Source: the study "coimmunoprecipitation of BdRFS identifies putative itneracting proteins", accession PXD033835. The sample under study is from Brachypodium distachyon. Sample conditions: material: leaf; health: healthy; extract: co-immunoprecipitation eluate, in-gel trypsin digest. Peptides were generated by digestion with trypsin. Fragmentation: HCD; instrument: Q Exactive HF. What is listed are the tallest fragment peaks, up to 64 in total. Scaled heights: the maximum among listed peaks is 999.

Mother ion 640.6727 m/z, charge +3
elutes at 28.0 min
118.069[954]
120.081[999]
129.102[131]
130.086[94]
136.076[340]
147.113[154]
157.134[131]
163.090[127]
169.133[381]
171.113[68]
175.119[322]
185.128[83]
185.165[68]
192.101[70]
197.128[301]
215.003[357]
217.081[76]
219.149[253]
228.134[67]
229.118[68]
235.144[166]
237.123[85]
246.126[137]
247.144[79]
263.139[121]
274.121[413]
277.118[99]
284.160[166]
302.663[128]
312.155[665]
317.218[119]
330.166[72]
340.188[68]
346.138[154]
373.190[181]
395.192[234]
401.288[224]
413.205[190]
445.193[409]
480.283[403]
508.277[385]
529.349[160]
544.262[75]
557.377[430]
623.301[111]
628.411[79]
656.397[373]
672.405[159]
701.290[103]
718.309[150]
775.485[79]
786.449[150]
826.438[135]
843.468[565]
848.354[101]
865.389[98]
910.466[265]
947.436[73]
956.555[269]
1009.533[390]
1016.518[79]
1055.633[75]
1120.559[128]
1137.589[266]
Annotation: 120.081 F immonium | 843.468 y8 | 557.377 y5 | 175.119 y1 | 956.555 y9 | 219.149 a2 | 401.288 y3 | 672.405 y6 | 786.449 y7 | 826.438 y8-NH3 | 701.290 b7-NH3 | 848.354 b8-NH3 | 865.389 b8 | 247.144 b2 | 947.436 b9-NH3
Peptide: FVGDNQGFVLGNDGVLLR [0.99]
Mods: none; Theoretical neutral mass: 1918.9901 Da; Error: +3.2 ppm; Matched intensity: 29%; Bond coverage: 9 of 17; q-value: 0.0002; Protein: Photosystem II stability/assembly factor (LOC100843413, A0A0Q3H0S0); Location: 369-386; Stretches of unproven order: F1-V2, G3-F8, G14-V15